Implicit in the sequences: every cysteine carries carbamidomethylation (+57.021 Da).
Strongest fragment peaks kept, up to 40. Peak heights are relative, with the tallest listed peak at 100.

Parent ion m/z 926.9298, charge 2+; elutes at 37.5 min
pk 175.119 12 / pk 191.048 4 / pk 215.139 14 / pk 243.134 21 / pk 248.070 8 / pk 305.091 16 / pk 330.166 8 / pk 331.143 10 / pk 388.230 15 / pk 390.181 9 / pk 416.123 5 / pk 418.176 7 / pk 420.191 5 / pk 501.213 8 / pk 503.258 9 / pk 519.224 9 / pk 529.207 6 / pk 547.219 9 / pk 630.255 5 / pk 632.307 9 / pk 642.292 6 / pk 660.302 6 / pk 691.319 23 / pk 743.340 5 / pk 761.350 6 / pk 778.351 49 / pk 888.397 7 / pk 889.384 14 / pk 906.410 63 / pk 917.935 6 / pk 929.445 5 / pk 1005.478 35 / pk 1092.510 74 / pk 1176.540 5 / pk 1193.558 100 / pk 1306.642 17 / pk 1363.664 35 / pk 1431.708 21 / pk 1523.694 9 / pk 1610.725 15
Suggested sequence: LESCGLTSVQSGMDNVR [high, 99%]
Modified residues: only the fixed ones; Monoisotopic mass: 1851.8455 Da; Mass error: -0.2 ppm; Protein: Ferredoxin--nitrite reductase (nirA, Q55366); Measured neutral mass: 1851.845 Da
Fragment annotation:
- 175.119: y1
- 388.230: y3
- 503.258: y4
- 691.319: y6
- 778.351: y7
- 906.410: y8
- 1005.478: y9
- 1092.510: y10
- 1193.558: y11
- 1306.642: y12
- 1363.664: y13
- 1523.694: y14
- 1610.725: y15
- 243.134: b2
- 330.166: b3
- 547.219: b5
- 660.302: b6
- 761.350: b7
- 888.397: y8-H2O
- 889.384: y8-NH3
- 1176.540: y11-NH3
- 529.207: b5-H2O
- 642.292: b6-H2O
- 743.340: b7-H2O
- 929.445: b9-H2O
- 215.139: a2
- 519.224: a5
- 632.307: a6
- 248.070: internal SC
- 305.091: internal SCG
- 331.143: internal CGL
- 418.176: internal SCGL

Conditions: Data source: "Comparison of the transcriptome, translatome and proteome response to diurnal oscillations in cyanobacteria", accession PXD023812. The biological source of the sample is Synechocystis sp. PCC 6803 substr. GT-I. Sample conditions: strain: PCC 6803 substrain GT-I; material: cells; medium: BG-11; setting: turbidostat photobioreactor, artificial day-night light regime, 7% CO2. Cleavage enzyme: trypsin. Note that the data were acquired on Q Exactive HF with HCD fragmentation.